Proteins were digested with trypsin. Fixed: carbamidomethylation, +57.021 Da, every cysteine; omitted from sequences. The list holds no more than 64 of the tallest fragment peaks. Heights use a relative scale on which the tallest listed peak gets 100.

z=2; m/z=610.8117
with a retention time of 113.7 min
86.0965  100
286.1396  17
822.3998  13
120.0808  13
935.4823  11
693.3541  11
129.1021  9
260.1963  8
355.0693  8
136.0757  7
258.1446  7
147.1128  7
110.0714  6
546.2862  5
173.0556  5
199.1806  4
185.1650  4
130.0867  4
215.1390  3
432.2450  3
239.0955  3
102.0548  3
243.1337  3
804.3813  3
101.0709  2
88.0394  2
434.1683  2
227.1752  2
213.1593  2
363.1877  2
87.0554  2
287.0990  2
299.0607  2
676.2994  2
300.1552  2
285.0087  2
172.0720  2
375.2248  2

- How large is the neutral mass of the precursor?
  1219.609 Da, the result of (m/z minus 1.00728) times 2.

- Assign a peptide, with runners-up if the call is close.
  DGLLEFNGDLK
Confidence in the match: 0.99

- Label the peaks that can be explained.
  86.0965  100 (Imm-L/I)
286.1396  17 (b3)
822.3998  13 (y7)
120.0808  13 (Imm-F)
935.4823  11 (y8)
693.3541  11 (y6)
129.1021  9 (y1-18)
260.1963  8 (y2)
355.0693  8 (n/a)
136.0757  7 (n/a)
258.1446  7 (a3)
147.1128  7 (y1)
110.0714  6 (n/a)
546.2862  5 (y5)
173.0556  5 (b2)
199.1806  4 (LL-28 internal)
185.1650  4 (n/a)
130.0867  4 (y1-17)
215.1390  3 (LE-28 internal)
432.2450  3 (y4)
239.0955  3 (n/a)
102.0548  3 (Imm-E)
243.1337  3 (LE internal)
804.3813  3 (y7-18)
101.0709  2 (n/a)
88.0394  2 (a1)
434.1683  2 (FNGD internal)
227.1752  2 (LL internal)
213.1593  2 (n/a)
363.1877  2 (n/a)
87.0554  2 (Imm-N)
287.0990  2 (NGD internal)
299.0607  2 (n/a)
676.2994  2 (n/a)
300.1552  2 (n/a)
285.0087  2 (n/a)
172.0720  2 (NG internal)
375.2248  2 (y3)

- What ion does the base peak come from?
  m/z 86.0965 is identified as Imm-L/I, representing the immonium ion of leucine or isoleucine.

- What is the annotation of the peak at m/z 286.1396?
  The ion observed at m/z 286.1396 is b3. It represents the first 3 residues (DGL), charge 1+.

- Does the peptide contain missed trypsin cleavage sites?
  No site was missed.